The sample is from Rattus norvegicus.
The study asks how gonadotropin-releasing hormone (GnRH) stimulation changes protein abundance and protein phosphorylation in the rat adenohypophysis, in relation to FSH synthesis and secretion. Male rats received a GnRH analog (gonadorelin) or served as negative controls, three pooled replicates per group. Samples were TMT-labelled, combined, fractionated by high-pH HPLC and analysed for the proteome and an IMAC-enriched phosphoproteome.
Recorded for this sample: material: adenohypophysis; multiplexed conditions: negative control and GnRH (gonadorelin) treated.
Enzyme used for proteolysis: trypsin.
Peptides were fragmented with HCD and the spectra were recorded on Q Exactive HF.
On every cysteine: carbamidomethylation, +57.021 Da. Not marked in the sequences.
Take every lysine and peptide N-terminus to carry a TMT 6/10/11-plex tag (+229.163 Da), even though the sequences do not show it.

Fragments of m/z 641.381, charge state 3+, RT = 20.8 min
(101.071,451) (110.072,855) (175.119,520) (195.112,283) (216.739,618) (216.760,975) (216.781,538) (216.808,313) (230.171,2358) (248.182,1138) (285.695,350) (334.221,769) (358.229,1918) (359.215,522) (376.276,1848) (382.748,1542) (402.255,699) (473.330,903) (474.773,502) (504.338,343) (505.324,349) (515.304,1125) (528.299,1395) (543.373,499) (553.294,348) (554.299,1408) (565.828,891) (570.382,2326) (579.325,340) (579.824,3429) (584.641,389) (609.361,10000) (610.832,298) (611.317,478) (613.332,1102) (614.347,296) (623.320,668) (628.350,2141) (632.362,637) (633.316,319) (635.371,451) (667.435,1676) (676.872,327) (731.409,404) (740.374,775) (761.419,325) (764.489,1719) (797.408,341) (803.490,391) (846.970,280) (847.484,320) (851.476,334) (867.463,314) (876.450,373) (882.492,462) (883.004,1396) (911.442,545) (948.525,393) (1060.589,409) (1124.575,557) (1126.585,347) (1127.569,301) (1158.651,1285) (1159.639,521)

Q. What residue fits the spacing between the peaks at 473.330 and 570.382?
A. Taking the difference yields 97.052, in agreement with proline (P), residue mass 97.053.

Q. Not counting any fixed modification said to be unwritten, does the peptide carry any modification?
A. No, there is none to report.

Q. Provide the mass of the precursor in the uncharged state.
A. With 1.00728 as the proton mass, (m/z − 1.00728) × 3 = 1921.121 Da.

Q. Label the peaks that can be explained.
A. y1+ +K = 376.276, y2+ +P = 473.330, y3+ +P = 570.382, y3++ = 285.695, y4+ +P = 667.435, y4++ = 334.221, y5+ +P = 764.489, y5++ = 382.748, b1+ +E = 359.215, b3++ +SK = 402.255, b5++ +PE = 515.304, b6+ +E = 1158.651, b6++ = 579.824, b7++ +P = 628.350, b8++ +P = 676.872, p-H2O+++ = 635.371, tag ion = 230.171

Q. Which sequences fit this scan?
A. ESKPEEPPPPK (0.99)

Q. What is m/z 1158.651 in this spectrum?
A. m/z 1158.651 is labelled b6+, which refers to the first 6 residues (ESKPEE), charge 1+.

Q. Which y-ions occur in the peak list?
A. y1, y2, y3, y4 and y5.

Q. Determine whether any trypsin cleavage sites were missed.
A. No missed sites.